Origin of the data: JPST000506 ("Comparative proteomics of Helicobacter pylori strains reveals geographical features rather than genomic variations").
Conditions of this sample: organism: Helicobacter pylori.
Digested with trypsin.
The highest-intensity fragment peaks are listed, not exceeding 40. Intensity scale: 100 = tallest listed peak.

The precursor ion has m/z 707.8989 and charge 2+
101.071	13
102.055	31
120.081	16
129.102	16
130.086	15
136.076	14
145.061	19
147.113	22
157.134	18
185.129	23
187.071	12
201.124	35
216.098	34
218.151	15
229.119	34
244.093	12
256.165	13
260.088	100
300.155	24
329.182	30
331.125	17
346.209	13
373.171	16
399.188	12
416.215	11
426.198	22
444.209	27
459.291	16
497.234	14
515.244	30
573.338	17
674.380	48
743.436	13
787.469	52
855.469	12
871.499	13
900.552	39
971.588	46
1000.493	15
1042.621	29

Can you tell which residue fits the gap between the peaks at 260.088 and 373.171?
The observed gap, 113.083, agrees with the residue mass of leucine or isoleucine (L/I), 113.084.

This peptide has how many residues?
Its length is 14 residues.

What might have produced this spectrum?
SGDLAAILTNLQAK - confident, 99%

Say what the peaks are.
147.113 -> y(1) +K, 218.151 -> y(2) +A, 346.209 -> y(3) +Q, 459.291 -> y(4) +L, 573.338 -> y(5) +N, 674.380 -> y(6) +T, 787.469 -> y(7) +L, 900.552 -> y(8) +I, 971.588 -> y(9) +A, 1042.621 -> y(10) +A, 145.061 -> b(2) +SG, 260.088 -> b(3) +D, 373.171 -> b(4) +L, 444.209 -> b(5) +A, 515.244 -> b(6) +A, 129.102 -> y(1)-H2O, 130.086 -> y(1)-NH3, 201.124 -> y(2)-NH3, 329.182 -> y(3)-NH3, 426.198 -> b(5)-H2O, 497.234 -> b(6)-H2O, 416.215 -> a(5), 157.134 -> internal-LA-CO, 185.129 -> internal-LA, 216.098 -> internal-TN, 229.119 -> internal-DL, 256.165 -> internal-LAA, 300.155 -> internal-DLA, 101.071 -> Q immonium

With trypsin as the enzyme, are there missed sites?
Missed cleavages: none.

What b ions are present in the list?
b2, b3, b4, b5 and b6.

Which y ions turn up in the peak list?
y1, y2, y3, y4, y5, y6, y7, y8, y9 and y10.